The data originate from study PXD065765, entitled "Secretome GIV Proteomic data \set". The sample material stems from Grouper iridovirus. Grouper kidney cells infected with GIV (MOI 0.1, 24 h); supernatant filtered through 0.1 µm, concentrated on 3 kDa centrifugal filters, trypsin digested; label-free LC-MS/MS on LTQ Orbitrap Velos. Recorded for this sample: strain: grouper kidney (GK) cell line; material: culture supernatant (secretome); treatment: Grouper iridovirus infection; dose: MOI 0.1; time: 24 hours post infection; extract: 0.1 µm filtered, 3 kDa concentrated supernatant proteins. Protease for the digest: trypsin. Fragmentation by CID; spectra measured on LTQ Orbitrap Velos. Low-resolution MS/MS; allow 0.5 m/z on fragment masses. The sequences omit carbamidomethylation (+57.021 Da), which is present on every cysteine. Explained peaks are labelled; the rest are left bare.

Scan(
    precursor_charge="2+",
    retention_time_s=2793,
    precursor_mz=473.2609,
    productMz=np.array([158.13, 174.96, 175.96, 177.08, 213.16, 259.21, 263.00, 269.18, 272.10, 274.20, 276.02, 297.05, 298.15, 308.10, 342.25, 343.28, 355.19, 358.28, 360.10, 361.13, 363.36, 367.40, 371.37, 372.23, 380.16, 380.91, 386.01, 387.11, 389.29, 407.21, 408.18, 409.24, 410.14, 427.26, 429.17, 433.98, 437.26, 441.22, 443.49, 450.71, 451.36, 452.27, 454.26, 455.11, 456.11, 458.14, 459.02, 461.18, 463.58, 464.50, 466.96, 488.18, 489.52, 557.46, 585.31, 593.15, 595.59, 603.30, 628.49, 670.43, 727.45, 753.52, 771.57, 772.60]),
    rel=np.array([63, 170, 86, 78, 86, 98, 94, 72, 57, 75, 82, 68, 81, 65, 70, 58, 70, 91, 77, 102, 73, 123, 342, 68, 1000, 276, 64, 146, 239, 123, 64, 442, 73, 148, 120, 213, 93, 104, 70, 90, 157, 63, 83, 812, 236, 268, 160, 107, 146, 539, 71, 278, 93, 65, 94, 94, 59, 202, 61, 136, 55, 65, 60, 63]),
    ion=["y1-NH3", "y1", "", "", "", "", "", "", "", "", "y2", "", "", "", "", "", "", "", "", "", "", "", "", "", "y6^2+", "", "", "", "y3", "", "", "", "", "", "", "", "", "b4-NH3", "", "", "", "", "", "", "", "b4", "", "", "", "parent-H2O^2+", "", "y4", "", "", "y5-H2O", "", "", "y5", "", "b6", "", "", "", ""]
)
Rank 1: ADRDVITR (very high, 99%)
Calculated mass: 944.5039 Da; Precursor mass error: +3.5 ppm; Backbone bonds with an ion: 6 of 7; From protein: Sema domain-containing protein (GIV87, Q5GAC9); Position in protein: 30-37; Measured neutral mass: 944.507 Da